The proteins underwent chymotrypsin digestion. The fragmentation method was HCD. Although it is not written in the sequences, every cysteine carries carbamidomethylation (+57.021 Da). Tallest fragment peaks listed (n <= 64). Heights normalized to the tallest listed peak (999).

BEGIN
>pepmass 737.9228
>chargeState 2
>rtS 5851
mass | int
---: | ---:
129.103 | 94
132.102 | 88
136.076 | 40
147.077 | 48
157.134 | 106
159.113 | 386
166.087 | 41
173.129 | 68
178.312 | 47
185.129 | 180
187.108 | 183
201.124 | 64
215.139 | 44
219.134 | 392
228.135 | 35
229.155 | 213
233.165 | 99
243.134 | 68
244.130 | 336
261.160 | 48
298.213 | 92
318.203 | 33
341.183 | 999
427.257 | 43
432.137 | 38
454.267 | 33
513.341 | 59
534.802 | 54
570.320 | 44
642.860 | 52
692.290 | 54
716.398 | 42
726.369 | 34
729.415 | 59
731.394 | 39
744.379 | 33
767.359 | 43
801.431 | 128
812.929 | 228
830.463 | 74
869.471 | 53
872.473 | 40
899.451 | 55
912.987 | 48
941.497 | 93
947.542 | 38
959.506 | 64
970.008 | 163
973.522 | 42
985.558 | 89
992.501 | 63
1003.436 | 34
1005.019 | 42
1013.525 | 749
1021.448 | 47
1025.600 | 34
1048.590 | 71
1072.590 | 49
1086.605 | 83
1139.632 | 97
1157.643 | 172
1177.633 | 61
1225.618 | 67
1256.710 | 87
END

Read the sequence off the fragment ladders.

Neutral mass 1473.831 Da (precursor m/z 737.9228, 2+).

With water plus a proton (19.018) as the starting point, the y ladder from the C-terminus reads:
y1 132.102: +113.084 = L/I
y2 219.134: +87.032 = S
y3 318.203: +99.069 = V
y 947.542: +629.339 = residues left unassigned
y 1048.590: +101.048 = T
y 1177.633: +129.043 = E
Last y ion to whole peptide (MH+): 297.21 = residues left unassigned

b ladder, starting at 1.007 for a proton, read from the N-terminus:
b2 185.129: +184.122 = a gap consistent with A + L/I
b3 298.213: +113.084 = L/I
b4 427.257: +129.044 = E
b 744.379: +317.122 = a gap consistent with M + W
b 872.473: +128.094 = K
b 985.558: +113.085 = L/I
b 1086.605: +101.047 = T
b 1157.643: +71.038 = A
b 1256.710: +99.067 = V
The last b ion falls 200.12 short of MH+ minus water, which corresponds to a gap consistent with L/I + S, or T + V

Across the two ladders, b 744.379 to the complement of y 947.542: 216.08 = a gap consistent with D + T, or E + S

These singly charged ions give only part of the sequence: <184.122>LET<216.08>KLTAVSL. Read L as L or I.

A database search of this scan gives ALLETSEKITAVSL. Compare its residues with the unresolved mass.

AL weighs 184.121, for the gap of 184.122.
SE weighs 216.075, for the gap of 216.08.
The peptide's calculated mass is 1473.829 Da.

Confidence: high
Explained peaks:
219.134  y2
185.129  b2
1157.643  b11
157.134  a2
1139.632  b11-18
298.213  b3
985.558  b9
132.102  y1
1256.710  b12
1086.605  b10
1048.590  y10
201.124  y2-18
1177.633  y11
729.415  p-17^2
534.802  b10-18^2
570.320  b11-18^2
427.257  b4
872.473  b8
947.542  y9
726.369  b7-18
318.203  y3
744.379  b7